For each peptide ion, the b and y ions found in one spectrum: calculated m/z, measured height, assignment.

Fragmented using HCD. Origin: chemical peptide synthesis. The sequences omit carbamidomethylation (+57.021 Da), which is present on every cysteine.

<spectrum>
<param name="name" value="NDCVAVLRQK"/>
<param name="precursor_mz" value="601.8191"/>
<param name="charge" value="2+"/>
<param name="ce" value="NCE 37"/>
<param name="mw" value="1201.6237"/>
<masses>147.113 230.077 275.171 357.735 390.108 407.269 431.272 487.284 489.176 544.357 544.798 560.213 643.425 714.462 813.531 928.467 973.561 1088.588</masses>
<heights>32 221 21 23 341 11 115 55 31 273 32 27 282 999 356 26 213 14</heights>
<assignment>"y1" "b2" "y2" "y6++" "b3" "y7++" "y3" "y8++" "b4" "y4" "y9++" "b5" "y5" "y6" "y7" "b8" "y8" "y9"</assignment>
</spectrum>

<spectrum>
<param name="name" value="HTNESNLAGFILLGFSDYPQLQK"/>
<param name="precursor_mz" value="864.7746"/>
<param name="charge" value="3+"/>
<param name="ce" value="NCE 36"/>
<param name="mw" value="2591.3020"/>
<masses>147.113 239.114 275.171 388.255 398.683 434.201 462.712 482.199 516.314 536.246 569.231 592.788 613.367 683.274 776.430 796.358 867.396 891.457 924.417 978.489 1071.485 1125.557 1182.579 1184.569 1295.663 1297.654 1408.747 1410.738</masses>
<heights>87 41 105 188 151 233 240 62 23 158 22 48 929 246 267 227 236 108 999 160 942 104 359 386 86 143 46 18</heights>
<assignment>"y1" "b2" "y2" "y3" "b7++" "b8++" "b9++" "b4" "y4" "b10++" "b5" "b11++" "y5" "b6" "y6" "b7" "b8" "y7" "b9" "y8" "b10" "y9" "y10" "b11" "y11" "b12" "y12" "b13"</assignment>
</spectrum>

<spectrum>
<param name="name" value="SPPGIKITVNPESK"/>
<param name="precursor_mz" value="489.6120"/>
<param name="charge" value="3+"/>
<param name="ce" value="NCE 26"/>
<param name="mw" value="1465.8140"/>
<masses>147.113 185.092 230.624 234.145 282.145 287.645 290.676 337.179 339.166 347.218 363.187 387.703 397.742 444.245 447.276 452.250 460.240 504.298 508.293 552.824 564.835 574.283 580.345 593.346 617.346 641.872 660.862 673.352 690.398 693.429 774.399 887.483 893.545 1007.588 1015.578 1185.684</masses>
<heights>14 282 7 69 15 5 1 2 3 2 2 3 3 3 2 11 54 3 17 1 9 29 4 54 4 999 1 15 9 2 28 21 2 3 9 1</heights>
<assignment>"y1" "b2" "y4++" "y2" "b3" "y5++" "b6++" "y6++" "b4" "b7++" "y3" "y7++" "b8++" "y8++" "b9++" "b5" "y4" "b10++" "y9++" "b11++" "y10++" "y5" "b6" "y11++" "b12++" "y12++" "b13++" "y6" "y13++" "b7" "y7" "y8" "b9" "b10" "y9" "y11"</assignment>
</spectrum>

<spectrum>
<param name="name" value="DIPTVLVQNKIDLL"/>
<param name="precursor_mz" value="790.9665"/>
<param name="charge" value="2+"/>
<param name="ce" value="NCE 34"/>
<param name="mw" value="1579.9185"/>
<masses>132.102 229.118 245.186 326.171 360.213 422.250 427.219 526.287 554.822 601.392 611.364 639.371 668.877 676.911 715.435 738.440 843.493 942.562 1055.646 1108.636 1154.714 1221.720 1255.762 1336.747 1352.815</masses>
<heights>165 624 419 76 34 22 99 270 999 272 147 203 24 156 341 69 343 452 397 346 166 133 79 158 65</heights>
<assignment>"y1" "b2" "y2" "b3" "y3" "y7++" "b4" "b5" "b10++" "y5" "b11++" "b6" "b12++" "y12++" "y6" "b7" "y7" "y8" "y9" "b10" "y10" "b11" "y11" "b12" "y12"</assignment>
</spectrum>

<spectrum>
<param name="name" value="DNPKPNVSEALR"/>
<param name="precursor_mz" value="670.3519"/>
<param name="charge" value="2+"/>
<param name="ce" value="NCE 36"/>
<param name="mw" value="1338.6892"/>
<masses>175.119 230.077 288.203 327.130 359.240 443.243 488.283 491.235 507.291 552.278 555.817 575.315 612.838 674.383 788.426 885.479 1013.574 1052.501 1110.627</masses>
<heights>51 101 7 13 40 49 10 3 38 3 37 43 9 28 46 999 48 2 46</heights>
<assignment>"y1" "b2" "y2" "b3" "y3" "y8++" "y4" "b9++" "y9++" "b5" "y10++" "y5" "y11++" "y6" "y7" "y8" "y9" "b10" "y10"</assignment>
</spectrum>

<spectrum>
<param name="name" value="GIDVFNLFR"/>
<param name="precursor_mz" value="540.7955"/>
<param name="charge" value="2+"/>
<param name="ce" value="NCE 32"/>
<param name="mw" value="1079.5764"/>
<masses>171.113 175.119 286.140 322.187 348.695 385.208 398.229 435.271 512.285 549.314 646.320 696.383 759.404 795.451 910.478</masses>
<heights>328 109 601 113 14 38 2 82 2 289 3 959 4 309 999</heights>
<assignment>"b2" "y1" "b3" "y2" "y5++" "b4" "y6++" "y3" "y8++" "y4" "b6" "y5" "b7" "y6" "y7"</assignment>
</spectrum>

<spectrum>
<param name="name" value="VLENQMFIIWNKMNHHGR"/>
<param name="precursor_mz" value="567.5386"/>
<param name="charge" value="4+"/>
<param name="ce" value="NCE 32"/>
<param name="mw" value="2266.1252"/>
<masses>175.119 185.103 213.160 232.140 251.119 253.633 369.199 393.858 431.552 440.222 497.243 506.258 561.950 584.304 590.283 620.301 646.825 703.367 751.342 776.901 842.422 862.413 879.437 881.444 906.451 963.472 993.480 1027.994 1179.559 1292.643</masses>
<heights>145 46 358 152 74 39 314 62 72 121 315 187 87 157 999 262 985 716 350 788 575 62 165 38 189 164 192 73 253 56</heights>
<assignment>"y1" "y3++" "b2" "y2" "y6+++" "y4++" "y3" "y9+++" "y10+++" "y7++" "y8++" "y4" "y13+++" "b5" "y9++" "y5" "y10++" "y11++" "y6" "y12++" "y13++" "b7" "y7" "b14++" "y14++" "y15++" "y8" "y16++" "y9" "y10"</assignment>
</spectrum>

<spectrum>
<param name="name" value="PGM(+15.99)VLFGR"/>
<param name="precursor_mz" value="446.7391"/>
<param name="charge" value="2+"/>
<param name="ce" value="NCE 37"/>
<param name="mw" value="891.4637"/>
<masses>155.081 175.119 232.140 246.650 302.117 379.209 401.185 492.293 514.269 591.361 661.338 738.397 795.418</masses>
<heights>888 393 251 6 641 618 100 999 18 864 47 68 258</heights>
<assignment>"b2" "y1" "y2" "y4++" "b3" "y3" "b4" "y4" "b5" "y5" "b6" "y6" "y7"</assignment>
</spectrum>